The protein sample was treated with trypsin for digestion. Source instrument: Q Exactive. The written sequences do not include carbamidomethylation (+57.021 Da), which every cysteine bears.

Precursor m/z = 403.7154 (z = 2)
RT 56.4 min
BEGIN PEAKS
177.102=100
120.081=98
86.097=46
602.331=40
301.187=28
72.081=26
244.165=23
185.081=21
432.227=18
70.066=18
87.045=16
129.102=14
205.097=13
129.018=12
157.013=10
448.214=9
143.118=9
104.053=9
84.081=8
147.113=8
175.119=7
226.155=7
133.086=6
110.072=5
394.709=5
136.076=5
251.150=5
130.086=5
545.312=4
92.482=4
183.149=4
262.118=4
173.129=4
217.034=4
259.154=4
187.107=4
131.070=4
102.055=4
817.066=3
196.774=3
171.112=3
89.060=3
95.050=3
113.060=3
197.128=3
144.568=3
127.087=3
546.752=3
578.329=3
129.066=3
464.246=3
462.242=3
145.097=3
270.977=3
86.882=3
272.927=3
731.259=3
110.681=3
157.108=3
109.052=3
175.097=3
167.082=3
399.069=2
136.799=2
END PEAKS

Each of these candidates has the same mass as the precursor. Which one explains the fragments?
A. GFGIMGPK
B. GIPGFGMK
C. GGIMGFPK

The answer is A. Matched b and y ions: 8 for A, 2 for B and 2 for C.

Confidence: firm
Peak annotations: {"70.066": "immonium P", "84.081": "immonium K-NH3", "86.097": "immonium L/I", "104.053": "immonium M", "120.081": "immonium F", "129.102": "y1-H2O", "130.086": "y1-NH3", "143.118": "internal-GI-CO", "147.113": "y1", "171.112": "internal-GI", "177.102": "a2", "205.097": "b2", "226.155": "y2-H2O", "244.165": "y2", "262.118": "b3", "301.187": "y3", "394.709": "prec-H2O²⁺", "432.227": "y4", "545.312": "y5", "602.331": "y6"}